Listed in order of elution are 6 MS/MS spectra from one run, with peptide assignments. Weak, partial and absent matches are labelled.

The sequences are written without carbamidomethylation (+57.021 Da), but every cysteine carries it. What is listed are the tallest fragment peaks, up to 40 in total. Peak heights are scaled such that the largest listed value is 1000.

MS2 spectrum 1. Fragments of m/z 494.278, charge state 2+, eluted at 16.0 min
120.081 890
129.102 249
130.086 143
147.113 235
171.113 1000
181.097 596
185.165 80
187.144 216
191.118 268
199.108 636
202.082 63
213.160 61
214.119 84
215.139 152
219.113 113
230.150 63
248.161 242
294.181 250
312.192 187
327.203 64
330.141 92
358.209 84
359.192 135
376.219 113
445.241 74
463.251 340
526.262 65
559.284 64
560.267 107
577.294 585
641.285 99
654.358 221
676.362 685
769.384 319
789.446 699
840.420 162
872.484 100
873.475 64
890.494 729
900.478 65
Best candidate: PTLVNSQTK [high, 99%]
Theoretical neutral mass: 986.5397 Da | Share of listed intensity explained: 79% | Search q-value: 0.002 | Measured neutral mass: 986.541 Da
Peak annotations: 129.102 is y1-H2O, 130.086 is y1-NH3, 147.113 is y1, 171.113 is a2, 181.097 is b2-H2O, 185.165 is internal LV-CO, 187.144 is internal TL-CO, 199.108 is b2, 202.082 is internal NS, 213.160 is internal LV, 214.119 is internal VN, 215.139 is internal TL, 230.150 is y2-H2O, 248.161 is y2, 294.181 is b3-H2O, 312.192 is b3, 327.203 is internal LVN, 330.141 is internal NSQ, 358.209 is y3-H2O, 359.192 is y3-NH3, 376.219 is y3, 445.241 is y4-H2O, 463.251 is y4, 559.284 is y5-H2O, 560.267 is y5-NH3, 577.294 is y5, 676.362 is y6, 789.446 is y7, 872.484 is y8-H2O, 873.475 is y8-NH3, 890.494 is y8

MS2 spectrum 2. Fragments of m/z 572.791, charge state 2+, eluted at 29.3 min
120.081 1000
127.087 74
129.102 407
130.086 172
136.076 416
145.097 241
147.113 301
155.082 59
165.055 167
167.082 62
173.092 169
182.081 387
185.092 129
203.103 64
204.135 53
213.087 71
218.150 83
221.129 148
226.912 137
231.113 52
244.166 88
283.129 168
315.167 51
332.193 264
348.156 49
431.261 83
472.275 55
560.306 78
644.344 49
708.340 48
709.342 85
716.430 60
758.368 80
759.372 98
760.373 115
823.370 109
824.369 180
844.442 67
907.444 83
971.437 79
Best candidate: KTEISTTTTY [fairly high, 85%]
Theoretical neutral mass: 1143.5659 Da | Share of listed intensity explained: 18% | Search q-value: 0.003 | Measured neutral mass: 1143.567 Da
Peak annotations: 136.076 is immonium Y, 182.081 is y1, 283.129 is y2, 472.275 is b4, 844.442 is b8-H2O

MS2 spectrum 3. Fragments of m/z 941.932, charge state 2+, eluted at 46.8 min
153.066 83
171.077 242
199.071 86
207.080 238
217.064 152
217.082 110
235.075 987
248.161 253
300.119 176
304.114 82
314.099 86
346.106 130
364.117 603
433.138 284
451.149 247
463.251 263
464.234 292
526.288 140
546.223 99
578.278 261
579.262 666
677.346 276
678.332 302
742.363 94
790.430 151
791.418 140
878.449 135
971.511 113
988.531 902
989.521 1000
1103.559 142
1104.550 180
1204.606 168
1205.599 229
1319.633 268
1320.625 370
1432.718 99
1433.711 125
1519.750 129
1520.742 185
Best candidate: M(ox)SESLDTDPTLVN(deam)SQTK [low, 60%]; M(ox)SESLDTDPTLVNSQ(deam)TK [very low, 35%]
Measured neutral mass: 1881.849 Da
Peak annotations under the best match: 171.077 is b2-CH4SO, 199.071 is internal SE-H2O, 207.080 is a2, 217.064 is b2-H2O, 217.082 is internal SE, 235.075 is b2, 248.161 is y2, 300.119 is b3-CH4SO, 304.114 is internal SES, 346.106 is b3-H2O, 364.117 is b3, 433.138 is b4-H2O, 451.149 is b4, 463.251 is y4, 526.288 is internal PTLVN(deam), 546.223 is b5-H2O, 578.278 is y5, 677.346 is y6, 790.430 is y7, 971.511 is y9-NH3, 988.531 is y9, 1103.559 is y10, 1204.606 is y11, 1319.633 is y12, 1320.625 is y12 isotope, 1432.718 is y13, 1433.711 is y13 isotope, 1519.750 is y14, 1520.742 is y14 isotope

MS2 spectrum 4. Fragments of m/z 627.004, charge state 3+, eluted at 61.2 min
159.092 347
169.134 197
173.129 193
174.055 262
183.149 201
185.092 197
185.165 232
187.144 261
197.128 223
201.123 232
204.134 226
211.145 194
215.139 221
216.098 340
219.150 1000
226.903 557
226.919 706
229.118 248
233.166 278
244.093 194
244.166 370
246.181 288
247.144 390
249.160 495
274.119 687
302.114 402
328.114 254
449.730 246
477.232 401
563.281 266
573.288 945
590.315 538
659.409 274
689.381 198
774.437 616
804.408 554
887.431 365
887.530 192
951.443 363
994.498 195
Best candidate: N(deam)QELHQQLLDAQSLIK [very low, 25%]; NQ(deam)ELHQQLLDAQSLIK [very low, 10%]
Measured neutral mass: 1877.990 Da
Peak annotations under the best match: 187.144 is y3++, 216.098 is a2, 244.093 is b2, 659.409 is y6, 774.437 is y7, 887.530 is y8

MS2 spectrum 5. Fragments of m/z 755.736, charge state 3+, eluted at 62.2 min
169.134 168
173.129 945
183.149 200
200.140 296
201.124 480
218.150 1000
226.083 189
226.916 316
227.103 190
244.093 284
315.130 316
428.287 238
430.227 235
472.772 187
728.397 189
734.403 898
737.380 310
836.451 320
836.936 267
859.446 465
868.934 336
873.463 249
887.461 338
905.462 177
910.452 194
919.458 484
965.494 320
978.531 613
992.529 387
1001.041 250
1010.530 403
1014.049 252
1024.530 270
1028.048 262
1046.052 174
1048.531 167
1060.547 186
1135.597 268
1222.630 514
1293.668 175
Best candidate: unassigned
Measured neutral mass: 2264.186 Da

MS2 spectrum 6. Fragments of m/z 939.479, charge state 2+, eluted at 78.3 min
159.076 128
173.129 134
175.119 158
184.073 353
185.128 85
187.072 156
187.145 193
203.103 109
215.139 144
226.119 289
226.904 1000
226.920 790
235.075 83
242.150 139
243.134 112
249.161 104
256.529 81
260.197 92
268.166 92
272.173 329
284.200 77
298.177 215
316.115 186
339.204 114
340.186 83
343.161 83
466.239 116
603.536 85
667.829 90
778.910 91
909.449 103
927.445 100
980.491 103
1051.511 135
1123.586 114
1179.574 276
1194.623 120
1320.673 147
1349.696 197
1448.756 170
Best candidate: DAEIVGLGAAAAAETAFGSR selected as M+1 [high, 99%]
Theoretical neutral mass: 1875.9327 Da | Share of listed intensity explained: 27% | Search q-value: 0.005 | Measured neutral mass: 1876.943 Da (M+1 peak)
Peak annotations: 159.076 is a2, 175.119 is y1, 187.072 is b2, 242.150 is internal LGA, 316.115 is b3, 343.161 is internal AAAE, 466.239 is y4, 909.449 is y9, 980.491 is y10, 1051.511 is y11, 1179.574 is y13, 1349.696 is y15, 1448.756 is y16

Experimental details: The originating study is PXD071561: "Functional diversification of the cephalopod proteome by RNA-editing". The sample material stems from Doryteuthis pealeii. Proteolytic enzyme: trypsin. MS2 spectra: HCD, acquired on Orbitrap Exploris 480.